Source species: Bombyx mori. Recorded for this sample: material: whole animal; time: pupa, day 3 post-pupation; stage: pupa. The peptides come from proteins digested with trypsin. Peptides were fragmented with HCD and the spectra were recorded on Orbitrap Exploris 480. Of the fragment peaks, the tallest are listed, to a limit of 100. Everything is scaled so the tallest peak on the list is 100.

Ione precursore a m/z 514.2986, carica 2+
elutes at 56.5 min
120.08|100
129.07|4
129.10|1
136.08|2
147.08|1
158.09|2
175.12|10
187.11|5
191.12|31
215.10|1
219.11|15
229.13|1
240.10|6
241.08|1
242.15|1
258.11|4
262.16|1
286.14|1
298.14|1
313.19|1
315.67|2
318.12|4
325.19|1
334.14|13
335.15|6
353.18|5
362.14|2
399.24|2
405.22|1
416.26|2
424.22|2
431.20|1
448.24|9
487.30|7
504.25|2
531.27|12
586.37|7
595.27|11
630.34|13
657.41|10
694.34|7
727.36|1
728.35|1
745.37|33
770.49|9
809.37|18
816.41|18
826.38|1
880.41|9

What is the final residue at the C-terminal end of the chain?
Arginine [R].

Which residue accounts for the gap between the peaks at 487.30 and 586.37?
The observed gap, 99.07, agrees with the residue mass of valine (V), 99.07.

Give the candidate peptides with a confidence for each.
EQLAVAAVAR (0.99)

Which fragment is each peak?
158.09: y1-NH3; 175.12: y1; 229.13: y2-NH3; 240.10: b2-H2O; 241.08: b2-NH3; 258.11: b2; 353.18: b3-H2O; 399.24: y4-NH3; 416.26: y4; 424.22: b4-H2O; 487.30: y5; 586.37: y6; 657.41: y7; 770.49: y8

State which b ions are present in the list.
b2.